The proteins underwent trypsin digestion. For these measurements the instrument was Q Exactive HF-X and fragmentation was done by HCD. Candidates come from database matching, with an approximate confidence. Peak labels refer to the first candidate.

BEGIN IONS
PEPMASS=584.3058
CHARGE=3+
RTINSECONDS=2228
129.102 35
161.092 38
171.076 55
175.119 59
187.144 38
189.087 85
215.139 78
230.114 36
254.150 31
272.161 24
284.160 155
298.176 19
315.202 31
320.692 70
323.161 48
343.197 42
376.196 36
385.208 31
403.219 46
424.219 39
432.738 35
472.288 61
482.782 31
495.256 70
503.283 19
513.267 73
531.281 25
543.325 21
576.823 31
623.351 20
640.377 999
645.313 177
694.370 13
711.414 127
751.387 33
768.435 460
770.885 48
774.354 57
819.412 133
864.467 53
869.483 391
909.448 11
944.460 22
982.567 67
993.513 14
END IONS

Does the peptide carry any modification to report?
Negative.

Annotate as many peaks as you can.
mz,ion
175.119,y1+
645.313,y5+
323.161,y5++
774.354,y6+
944.460,y8+
770.885,y14++
819.412,y15++
298.176,b3+
864.467,b9+
432.738,b9++

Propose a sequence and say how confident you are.
1) LPSRPGAQGIEPQNMR (prob. 99%)

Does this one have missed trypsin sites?
Count: 0.

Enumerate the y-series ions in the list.
y1, y5, y6, y8, y14 and y15.

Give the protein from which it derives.
Transcriptional repressor p66-beta (Gatad2b, Q8VHR5), residues 226 to 241.

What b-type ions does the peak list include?
b3 and b9.